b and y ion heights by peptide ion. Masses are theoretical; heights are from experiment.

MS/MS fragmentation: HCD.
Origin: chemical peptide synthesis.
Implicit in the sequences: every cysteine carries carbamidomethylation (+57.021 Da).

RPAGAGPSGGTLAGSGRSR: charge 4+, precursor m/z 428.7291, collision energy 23
227.132 2 b5++
255.643 9 b6++
304.169 6 b7++
310.167 2 y6++
345.686 12 y7++
347.685 8 b8++
376.196 1 b9++
382.220 7 b4
401.546 43 y13+++
402.228 16 y8++
404.707 1 b10++
420.553 7 y14+++
452.752 10 y9++
453.257 23 b5
455.230 2 b11++
481.262 19 y10++
509.773 60 y11++
510.278 100 b6
553.289 54 y12++
601.815 9 y13++
630.326 4 y14++
694.363 4 b8

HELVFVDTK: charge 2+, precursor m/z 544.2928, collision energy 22
147.113 9 y1
248.160 100 y2
267.109 49 b2
363.187 9 y3
380.193 11 b3
462.256 3 y4
479.261 16 b4
609.324 12 y5
626.330 7 b5
708.393 14 y6
725.398 9 b6
821.477 54 y7
840.425 80 b7
941.473 5 b8
950.519 28 y8

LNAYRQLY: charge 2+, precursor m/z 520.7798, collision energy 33
182.081 35 y1
228.134 40 b2
295.165 6 y2
299.171 10 b3
309.672 2 b5++
373.701 3 b6++
579.325 22 y4
618.336 9 b5
742.388 40 y5
746.394 23 b6
813.425 100 y6
859.478 10 b7
927.468 61 y7

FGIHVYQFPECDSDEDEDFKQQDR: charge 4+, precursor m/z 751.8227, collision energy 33
175.119 60 y1
205.097 8 b2
290.146 16 y2
337.683 8 y5++
359.190 6 b6++
411.217 21 y6++
418.204 47 y3
423.219 16 b7++
455.240 40 b4
496.753 6 b8++
533.252 15 y8++
546.263 88 y4
554.309 62 b5
590.765 11 y9++
655.286 17 y10++
671.597 25 y16+++
674.358 49 y5
712.800 13 y11++
717.372 37 b6
720.620 4 y17+++
747.330 9 b12++
756.316 35 y12++
813.829 25 y13++
821.426 61 y6
845.430 100 b7
893.845 48 y14++
936.453 32 y7
958.366 15 y15++
992.499 60 b8
1006.892 38 y16++
1065.496 32 y8
1080.427 4 y17++
1180.523 31 y9
1218.594 4 b10
1309.566 13 y10
1424.592 14 y11
1511.625 12 y12
1626.651 6 y13

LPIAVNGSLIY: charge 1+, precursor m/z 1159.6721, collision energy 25
211.144 4 b2
324.228 4 b3
395.265 17 b4
408.249 1 y3
494.334 36 b5
552.303 4 y5
608.377 30 b6
665.398 14 b7
666.346 8 y6
752.430 36 b8
765.414 8 y7
836.451 7 y8
865.514 86 b9
978.598 100 b10
1046.588 5 y10

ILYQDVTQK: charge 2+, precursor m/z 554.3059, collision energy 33
147.113 6 y1
227.175 33 b2
275.171 8 y2
376.219 30 y3
441.222 4 y7++
475.287 16 y4
590.314 30 y5
718.373 31 y6
881.436 100 y7
994.520 26 y8

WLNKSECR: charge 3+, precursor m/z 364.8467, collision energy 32
168.078 1 y2++
175.119 17 y1
300.171 1 b2
335.150 51 y2
340.163 15 y5++
397.185 18 y6++
453.727 7 y7++
464.192 31 y3
551.224 100 y4
679.319 30 y5
793.362 12 y6

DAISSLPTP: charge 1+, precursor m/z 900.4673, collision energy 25
300.155 25 b3
314.171 100 y3
387.187 13 b4
427.255 21 y4
474.219 21 b5
587.304 45 b6

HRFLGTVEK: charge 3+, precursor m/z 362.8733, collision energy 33
147.113 84 y1
147.587 27 b2++
221.121 29 b3++
276.155 27 y2
277.664 29 b4++
294.167 65 b2
306.174 52 b5++
356.698 82 b6++
375.224 18 y3
397.226 11 y7++
441.236 13 b3
475.277 5 y8++
476.271 5 y4
533.293 21 y5
554.320 13 b4
611.341 74 b5
712.389 100 b6
811.457 18 b7

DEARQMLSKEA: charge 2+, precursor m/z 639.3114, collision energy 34
219.098 5 y2
245.077 18 b2
300.640 4 b5++
316.114 2 b3
347.193 26 y3
366.161 3 b6++
434.225 15 y4
466.219 5 b8++
472.215 16 b4
481.758 2 y8++
517.277 13 y9++
530.266 3 b9++
547.309 3 y5
581.798 7 y10++
594.788 91 b10++
600.274 17 b5
731.314 50 b6
844.398 100 b7
931.430 92 b8
1033.546 4 y9
1059.525 34 b9

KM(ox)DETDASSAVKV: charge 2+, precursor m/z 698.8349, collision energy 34
246.181 100 y2
276.138 8 b2
345.250 14 y3
368.645 2 b6++
391.165 6 b3
404.163 12 b7++
416.287 4 y4
447.679 2 b8++
503.319 4 y5
520.207 4 b4
590.351 4 y6
621.255 4 b5
661.388 8 y7
736.282 14 b6
776.415 4 y8
807.319 10 b7
877.463 6 y9
894.351 6 b8
981.383 6 b9
1006.505 4 y10
1052.420 24 b10
1121.532 12 y11
1151.489 18 b11
1268.568 6 y12

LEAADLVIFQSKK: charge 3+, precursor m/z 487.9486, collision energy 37
147.113 14 y1
243.134 45 b2
275.208 18 y2
314.171 13 b3
319.187 3 y5++
362.240 44 y3
375.729 3 y6++
385.208 3 b4
481.805 3 y8++
490.298 26 y4
500.235 25 b5
539.319 4 y9++
574.837 3 y10++
610.356 3 y11++
613.319 10 b6
637.367 94 y5
712.388 3 b7
750.451 100 y6
849.519 49 y7
962.603 12 y8
1077.630 13 y9
1148.667 4 y10

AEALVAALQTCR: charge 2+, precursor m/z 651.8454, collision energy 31
175.119 6 y1
201.087 31 b2
272.124 59 b3
335.150 5 y2
385.208 21 b4
436.197 12 y3
484.277 6 b5
555.314 4 b6
564.256 17 y4
626.351 3 b7
677.340 27 y5
748.377 44 y6
819.414 100 y7
918.483 55 y8
1031.567 10 y9
1102.604 10 y10

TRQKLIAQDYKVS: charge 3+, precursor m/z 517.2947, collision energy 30
106.050 8 y1
205.118 33 y2
314.200 33 b5++
333.213 17 y3
370.742 42 b6++
406.261 8 b7++
496.277 33 y4
514.310 33 b4
527.804 67 b9++
609.336 42 b10++
627.394 42 b5
673.383 100 b11++
722.917 8 b12++
739.362 17 y6
740.478 17 b6
810.399 33 y7
1217.664 8 b10